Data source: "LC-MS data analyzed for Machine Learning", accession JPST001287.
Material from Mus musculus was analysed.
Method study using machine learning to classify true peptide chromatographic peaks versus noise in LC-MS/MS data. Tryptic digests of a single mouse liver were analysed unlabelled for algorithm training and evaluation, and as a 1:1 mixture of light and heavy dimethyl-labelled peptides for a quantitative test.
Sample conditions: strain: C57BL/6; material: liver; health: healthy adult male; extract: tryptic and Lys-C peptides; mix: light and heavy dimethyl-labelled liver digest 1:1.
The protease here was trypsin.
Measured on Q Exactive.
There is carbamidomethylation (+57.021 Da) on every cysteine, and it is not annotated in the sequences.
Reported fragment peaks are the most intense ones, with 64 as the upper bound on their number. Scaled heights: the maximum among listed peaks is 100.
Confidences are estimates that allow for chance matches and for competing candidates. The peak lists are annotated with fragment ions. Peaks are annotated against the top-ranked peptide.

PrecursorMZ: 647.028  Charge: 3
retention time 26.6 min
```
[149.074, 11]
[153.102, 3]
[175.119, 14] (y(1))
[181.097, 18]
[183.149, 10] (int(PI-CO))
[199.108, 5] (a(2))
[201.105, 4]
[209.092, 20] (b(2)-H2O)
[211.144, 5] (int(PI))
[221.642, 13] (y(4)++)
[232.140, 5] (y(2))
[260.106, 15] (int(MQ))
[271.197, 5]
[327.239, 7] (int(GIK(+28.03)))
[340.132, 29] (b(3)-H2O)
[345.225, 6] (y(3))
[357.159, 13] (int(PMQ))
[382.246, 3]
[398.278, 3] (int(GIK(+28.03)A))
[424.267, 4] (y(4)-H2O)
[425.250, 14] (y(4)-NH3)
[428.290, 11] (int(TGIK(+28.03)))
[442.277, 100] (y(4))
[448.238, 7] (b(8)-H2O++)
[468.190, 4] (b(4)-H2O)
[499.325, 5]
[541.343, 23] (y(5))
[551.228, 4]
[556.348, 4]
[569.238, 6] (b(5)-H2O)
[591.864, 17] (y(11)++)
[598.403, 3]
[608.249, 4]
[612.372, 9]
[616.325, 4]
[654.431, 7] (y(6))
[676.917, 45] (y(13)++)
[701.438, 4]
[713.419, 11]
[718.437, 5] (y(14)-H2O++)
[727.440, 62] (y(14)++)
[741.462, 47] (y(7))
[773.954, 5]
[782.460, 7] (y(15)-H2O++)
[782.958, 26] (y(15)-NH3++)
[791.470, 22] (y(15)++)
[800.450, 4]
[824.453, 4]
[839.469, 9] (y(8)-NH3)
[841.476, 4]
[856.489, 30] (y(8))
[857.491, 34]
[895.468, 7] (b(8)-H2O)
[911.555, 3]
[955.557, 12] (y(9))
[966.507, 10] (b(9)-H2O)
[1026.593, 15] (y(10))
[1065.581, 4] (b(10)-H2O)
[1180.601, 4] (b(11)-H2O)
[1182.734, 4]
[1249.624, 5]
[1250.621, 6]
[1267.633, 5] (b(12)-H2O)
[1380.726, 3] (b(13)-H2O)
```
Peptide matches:
1) EPMQTGIK(+28.03)AVDSLVPIGR, moderate
2) EPMQTGLK(+28.03)AVDSLVPIGR, very low
Precursor neutral mass: 1938.062 Da